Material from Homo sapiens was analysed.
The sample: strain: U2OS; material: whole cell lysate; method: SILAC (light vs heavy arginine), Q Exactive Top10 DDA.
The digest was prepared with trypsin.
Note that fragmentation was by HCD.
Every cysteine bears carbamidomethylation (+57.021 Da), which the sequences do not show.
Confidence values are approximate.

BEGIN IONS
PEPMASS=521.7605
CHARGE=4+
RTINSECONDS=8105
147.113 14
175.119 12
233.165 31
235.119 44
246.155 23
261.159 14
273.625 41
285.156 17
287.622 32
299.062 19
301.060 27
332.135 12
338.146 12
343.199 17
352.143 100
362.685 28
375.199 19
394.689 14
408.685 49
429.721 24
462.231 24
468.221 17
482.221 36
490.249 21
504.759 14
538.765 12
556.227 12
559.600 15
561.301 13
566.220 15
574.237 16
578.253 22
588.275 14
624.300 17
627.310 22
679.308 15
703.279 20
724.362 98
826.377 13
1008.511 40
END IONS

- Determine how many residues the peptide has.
  Peptide length = 18 residues.

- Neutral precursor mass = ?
  2083.013 Da, obtained as 4 × (m/z − 1.00728).

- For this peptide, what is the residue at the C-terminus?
  Lysine, i.e. K.

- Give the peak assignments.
  147.113 → y1
490.249 → y4
627.310 → y5
724.362 → y6
362.685 → y6^2
1008.511 → y9
504.759 → y9^2
561.301 → y10^2
235.119 → b2
574.237 → b5
287.622 → b5^2
703.279 → b6
352.143 → b6^2
408.685 → b7^2
482.221 → b8^2
538.765 → b9^2
624.300 → b11^2
343.199 → y3-18
332.135 → b3-18
556.227 → b5-18
233.165 → internal-LF-28
261.159 → internal-LF
285.156 → internal-IGN
566.220 → internal-PDSHQ[+0.9840]
578.253 → internal-PHEVD
679.308 → internal-PDSHQ[+0.9840]L

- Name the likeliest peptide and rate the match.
  HPDSHQ[+0.9840]LFIGNLPHEVDK
Certainty: 99%

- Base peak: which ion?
  It is b6^2 at m/z 352.143: the first 6 residues (HPDSHQ), charge 2+.